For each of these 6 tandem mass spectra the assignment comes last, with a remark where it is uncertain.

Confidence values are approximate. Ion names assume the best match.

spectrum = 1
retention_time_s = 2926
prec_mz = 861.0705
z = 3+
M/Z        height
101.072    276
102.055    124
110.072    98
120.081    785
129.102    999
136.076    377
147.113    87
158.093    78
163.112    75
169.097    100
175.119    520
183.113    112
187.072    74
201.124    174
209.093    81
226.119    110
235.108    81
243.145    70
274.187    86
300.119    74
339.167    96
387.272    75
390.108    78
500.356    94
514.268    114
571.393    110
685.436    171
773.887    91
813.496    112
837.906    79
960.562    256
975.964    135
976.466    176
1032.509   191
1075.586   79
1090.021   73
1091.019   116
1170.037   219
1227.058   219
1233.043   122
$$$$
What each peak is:
y1 +R 175.119
y2 +V 274.187
y3 +I 387.272
y4 +L 500.356
y5 +A 571.393
y6 +N 685.436
y7 +Q 813.496
y8 +F 960.562
y9 +D 1075.586
y14^2 837.906
y16^2 +FE 975.964
y17^2 +L 1032.509
y18^2 +D 1090.021
y19^2 +C[Carbamidomethyl] 1170.037
y20^2 +N 1227.058
b2 +KN 243.145
y1-17 158.093
b2-17 226.119
GE internal 187.072
NC[Carbamidomethyl]D internal 390.108
Imm-Q 101.072
Imm-E 102.055
Imm-F 120.081
Imm-Y 136.076
y16^2+i 976.466
Suggested sequence: KNC[Carbamidomethyl]DLFEEVGEYDFQNALIVR + a sodium ion in place of a proton (+21.982 Da) (site open) (0.90)
Protein match: Albumin (ALB, P35747)
Organism: Equus caballus

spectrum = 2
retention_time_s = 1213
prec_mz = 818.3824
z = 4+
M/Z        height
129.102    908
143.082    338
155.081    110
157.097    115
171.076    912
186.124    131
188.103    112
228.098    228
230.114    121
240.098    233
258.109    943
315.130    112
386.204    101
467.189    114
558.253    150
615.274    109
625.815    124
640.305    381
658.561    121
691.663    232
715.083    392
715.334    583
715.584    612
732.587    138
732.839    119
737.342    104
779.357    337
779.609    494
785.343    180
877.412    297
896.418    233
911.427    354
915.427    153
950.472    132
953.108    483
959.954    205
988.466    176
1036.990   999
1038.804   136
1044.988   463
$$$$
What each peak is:
y10 950.472
y13^2 +SGR 625.815
y19^2 911.427
y20^2 +P 959.954
y20^3 640.305
y21^2 +G 988.466
y22^2 +P 1036.990
y22^3 691.663
y28^3 877.412
y29^3 +G 896.418
y30^3 +G 915.427
y31^3 +P[Oxidation] 953.108
y34^3 +P[Oxidation]GS 1038.804
y34^4 779.357
b2 +GV 157.097
a2 129.102
P[Oxidation]G-28 internal 143.082
PG internal 155.081
P[Oxidation]G internal 171.076
GK internal 186.124
P[Oxidation]GG internal 228.098
P[Oxidation]GS-18 internal 240.098
P[Oxidation]GS internal 258.109
QGE internal 315.130
P[Oxidation]GSDGK internal 558.253
y34^4+i 779.609
Suggested sequence: GVP[Oxidation]GSP[Oxidation]GGP[Oxidation]GSDGKPGPP[Oxidation]GSQGESGRP[Oxidation]GPP[Oxidation]GPSGPR (0.25)

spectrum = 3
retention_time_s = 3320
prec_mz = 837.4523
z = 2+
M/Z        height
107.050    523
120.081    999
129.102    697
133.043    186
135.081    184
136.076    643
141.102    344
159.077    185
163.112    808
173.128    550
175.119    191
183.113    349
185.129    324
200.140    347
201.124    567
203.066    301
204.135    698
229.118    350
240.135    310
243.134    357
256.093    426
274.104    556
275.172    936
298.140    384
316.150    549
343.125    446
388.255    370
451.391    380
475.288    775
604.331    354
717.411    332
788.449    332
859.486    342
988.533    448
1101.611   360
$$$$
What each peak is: no assignments
Suggested sequence: no confident match

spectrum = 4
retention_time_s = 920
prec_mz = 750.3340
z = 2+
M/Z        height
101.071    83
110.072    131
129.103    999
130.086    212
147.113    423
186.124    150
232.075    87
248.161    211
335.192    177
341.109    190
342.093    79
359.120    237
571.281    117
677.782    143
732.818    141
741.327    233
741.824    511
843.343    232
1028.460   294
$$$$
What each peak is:
y1 +K 147.113
y2 +T 248.161
y3 +S 335.192
y8 843.343
y10 +GK 1028.460
y11^2 +L 571.281
b3 +QDD 359.120
y1-18 129.103
y1-17 130.086
y13-17^2 677.782
b3-18 341.109
b3-17 342.093
a1 101.071
p-18^2 741.327
p-17^2 741.824
GK internal 186.124
Suggested sequence: QDDLGKGGNEESTK + a sodium ion in place of a proton (+21.982 Da) (site open) (0.40)

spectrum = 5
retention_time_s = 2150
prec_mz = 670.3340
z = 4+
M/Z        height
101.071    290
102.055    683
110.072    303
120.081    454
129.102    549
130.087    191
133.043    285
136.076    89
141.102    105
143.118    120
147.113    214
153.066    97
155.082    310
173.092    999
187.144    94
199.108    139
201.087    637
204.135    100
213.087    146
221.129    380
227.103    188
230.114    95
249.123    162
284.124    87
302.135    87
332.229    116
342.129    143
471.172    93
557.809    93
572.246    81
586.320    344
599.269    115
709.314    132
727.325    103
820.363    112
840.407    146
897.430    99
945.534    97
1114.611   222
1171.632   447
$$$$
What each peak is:
y1 +K 147.113
y2 +K[Carbamidomethyl] 332.229
y7 945.534
y9 +PE 1171.632
y9^2 586.320
b2 +AE 201.087
b3 +T 302.135
y1-18 129.102
y1-17 130.087
b3-18 284.124
a2 173.092
PE-28 internal 199.108
TF-28 internal 221.129
PE internal 227.103
TF internal 249.123
PED internal 342.129
PEDE internal 471.172
PEDEK internal 599.269
PEDEKQ internal 727.325
Imm-Q 101.071
Imm-E 102.055
Imm-H 110.072
Imm-F 120.081
Imm-C(cam) 133.043
Suggested sequence: AETFTFHADIC[Carbamidomethyl]TLPEDEKQIK[Carbamidomethyl]K (0.30)

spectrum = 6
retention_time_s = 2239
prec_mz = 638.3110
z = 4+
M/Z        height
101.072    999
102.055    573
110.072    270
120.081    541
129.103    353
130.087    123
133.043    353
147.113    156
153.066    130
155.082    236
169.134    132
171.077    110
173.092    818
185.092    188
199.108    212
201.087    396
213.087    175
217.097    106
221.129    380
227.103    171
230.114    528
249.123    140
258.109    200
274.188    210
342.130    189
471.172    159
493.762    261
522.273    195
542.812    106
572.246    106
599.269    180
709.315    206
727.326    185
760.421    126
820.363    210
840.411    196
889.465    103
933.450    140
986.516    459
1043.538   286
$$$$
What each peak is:
y1 +K 147.113
y6 760.421
y7 +E 889.465
y8 +P 986.516
y8^2 493.762
b2 +AE 201.087
y1-18 129.103
y1-17 130.087
a2 173.092
PED internal 342.130
PEDE internal 471.172
PEDEK internal 599.269
PEDEKQ internal 727.326
Imm-Q 101.072
Imm-E 102.055
Imm-H 110.072
Imm-F 120.081
Imm-C(cam) 133.043
Suggested sequence: AETFTFH[Carbamidomethyl]ADIC[Carbamidomethyl]TLPEDEKQIK (0.15) / [Carbamidomethyl]-AETFTFHADIC[Carbamidomethyl]TLPEDEKQIK (0.15)

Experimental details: Biological source: Equus caballus. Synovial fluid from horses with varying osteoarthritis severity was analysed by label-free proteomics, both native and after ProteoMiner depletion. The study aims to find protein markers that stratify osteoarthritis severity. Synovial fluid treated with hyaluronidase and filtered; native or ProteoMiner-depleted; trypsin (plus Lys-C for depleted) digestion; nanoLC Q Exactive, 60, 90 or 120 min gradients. Digestion enzyme: trypsin. The mass spectrometer used for acquisition was Q Exactive.